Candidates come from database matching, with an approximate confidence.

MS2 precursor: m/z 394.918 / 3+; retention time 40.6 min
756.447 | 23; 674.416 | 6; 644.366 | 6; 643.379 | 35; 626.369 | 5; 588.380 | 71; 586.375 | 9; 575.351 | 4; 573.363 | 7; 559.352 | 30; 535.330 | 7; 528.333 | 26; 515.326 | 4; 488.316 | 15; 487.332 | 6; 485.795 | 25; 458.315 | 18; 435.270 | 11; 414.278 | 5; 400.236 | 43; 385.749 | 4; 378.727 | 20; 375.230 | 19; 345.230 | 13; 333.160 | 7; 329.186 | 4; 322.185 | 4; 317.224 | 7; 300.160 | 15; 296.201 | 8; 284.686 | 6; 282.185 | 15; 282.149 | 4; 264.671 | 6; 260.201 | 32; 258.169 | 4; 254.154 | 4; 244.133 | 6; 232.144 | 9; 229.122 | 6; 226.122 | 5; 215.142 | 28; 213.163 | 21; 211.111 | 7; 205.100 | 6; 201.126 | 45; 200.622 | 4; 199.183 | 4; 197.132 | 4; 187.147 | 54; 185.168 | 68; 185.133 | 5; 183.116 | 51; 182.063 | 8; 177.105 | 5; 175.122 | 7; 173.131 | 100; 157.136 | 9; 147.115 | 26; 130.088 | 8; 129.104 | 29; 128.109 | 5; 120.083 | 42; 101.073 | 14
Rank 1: LVTLLDKPAGR
Reliability: firm, 99%
Calculated monoisotopic mass: 1181.7132 Da | Intensity explained: 26% | Bond coverage: 9 of 10 | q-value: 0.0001 | Source protein: Hypoxanthine phosphoribosyltransferase (hpt, A0A1D2L0M0) | Protein's organism: Brochothrix thermosphacta
Annotation:
175.12 y(1)+
232.14 y(2)+
400.24 y(4)+
200.62 y(4)++
528.33 y(5)+
264.67 y(5)++
322.19 y(6)++
756.45 y(7)+
378.73 y(7)++
435.27 y(8)++
485.80 y(9)++
535.33 y(10)++
213.16 b(2)+
296.20 b(3)-H2O+
185.17 a(2)+
226.12 internal-PAG
Probable second peptide in the scan: FGQILGR (2+), giving b(2)+ 205.10, b(3)+ 333.16, y(3)+ 345.23, y(4)+ 458.32, y(5)+ 586.38

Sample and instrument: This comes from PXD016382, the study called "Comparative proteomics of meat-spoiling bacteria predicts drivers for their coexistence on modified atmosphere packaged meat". Recorded for this sample: material: bacterial cells; medium: meat simulation medium; time: exponential growth phase. Protein cleavage by trypsin. Precursors were fragmented using HCD; instrument: Q Exactive HF-X.